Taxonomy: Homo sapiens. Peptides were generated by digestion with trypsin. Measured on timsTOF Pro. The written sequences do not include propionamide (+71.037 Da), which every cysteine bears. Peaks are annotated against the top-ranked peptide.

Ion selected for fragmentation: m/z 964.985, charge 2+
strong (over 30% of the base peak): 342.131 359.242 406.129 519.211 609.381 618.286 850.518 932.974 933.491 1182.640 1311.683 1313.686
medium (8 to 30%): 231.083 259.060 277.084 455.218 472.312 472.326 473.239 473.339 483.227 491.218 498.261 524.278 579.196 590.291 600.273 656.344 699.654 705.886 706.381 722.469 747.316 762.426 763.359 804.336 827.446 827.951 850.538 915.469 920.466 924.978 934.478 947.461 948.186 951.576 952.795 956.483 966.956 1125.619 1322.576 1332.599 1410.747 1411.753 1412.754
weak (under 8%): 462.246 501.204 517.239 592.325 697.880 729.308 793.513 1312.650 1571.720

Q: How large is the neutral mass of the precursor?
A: The calculation (m/z − 1.00728) × 2 returns 1927.955 Da.

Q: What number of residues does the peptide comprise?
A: 17 residues.

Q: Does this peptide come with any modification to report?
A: Yes. Reportable: oxidation on M1.

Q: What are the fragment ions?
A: b3 at 406.129, b4 at 519.211, b5 at 618.286, y11 at 1182.640, y12 at 1311.683, y5 at 609.381, b3-CH4SO at 342.131, y8 at 850.518, y3 at 359.242, precursor-NH3²⁺ at 956.483, y6 at 722.469, a4 at 491.218, b2 at 277.084, y9 at 951.576, b5-H2O at 600.273, y4 at 472.326, b7 at 804.336, y13 13C2 at 1412.754, b6 at 747.316, y13 13C at 1411.753, y13 at 1410.747, y10 at 1125.619, y14²⁺ at 762.426, y12²⁺ at 656.344, y13²⁺ at 705.886, y7 at 793.513, b4-H2O at 501.204, b6-H2O at 729.308

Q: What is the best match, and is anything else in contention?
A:
  M(ox)EEIVEGCTGALHILAR (secure)

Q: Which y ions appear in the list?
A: y3, y4, y5, y6, y7, y8, y9, y10, y11, y12, y13 and y14.